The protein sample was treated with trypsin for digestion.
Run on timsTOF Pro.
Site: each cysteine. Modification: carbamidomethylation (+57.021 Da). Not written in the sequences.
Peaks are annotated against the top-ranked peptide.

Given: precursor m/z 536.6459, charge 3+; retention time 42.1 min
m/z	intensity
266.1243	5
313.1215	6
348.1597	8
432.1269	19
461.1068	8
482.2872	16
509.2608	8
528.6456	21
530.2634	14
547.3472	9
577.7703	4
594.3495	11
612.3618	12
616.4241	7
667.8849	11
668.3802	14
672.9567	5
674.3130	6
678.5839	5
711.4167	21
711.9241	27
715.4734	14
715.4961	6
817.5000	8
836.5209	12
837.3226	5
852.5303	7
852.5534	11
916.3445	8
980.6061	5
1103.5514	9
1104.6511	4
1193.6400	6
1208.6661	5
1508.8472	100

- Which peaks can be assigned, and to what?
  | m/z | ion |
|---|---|
| 616.4241 | y5 |
| 715.4734 | y6 +V |
| 852.5303 | y7 +H |
| 980.6061 | y8 +Q |
| 547.3472 | y9++ +I |
| 711.4167 | y12++ +AQE |
| 1508.8472 | y13 +S |
| 482.2872 | y8-NH3++ |
| 266.1243 | internal QH |
| 711.9241 | y12++ isotope |

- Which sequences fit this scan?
  VSAQEIQHVSILKR [near certain, 99%]

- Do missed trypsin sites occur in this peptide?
  Count: 1. Location: after K13.

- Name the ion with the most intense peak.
  The peak at m/z 1508.8472 is assigned to y13, which represents the last 13 residues (SAQEIQHVSILKR), charge 1+.

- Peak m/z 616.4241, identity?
  m/z 616.4241 is y5: the last 5 residues (SILKR), charge 1+.

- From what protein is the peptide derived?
  Uncharacterized protein (SAMN05444388_103266, A0A1M5KYT1), residues 30 to 43.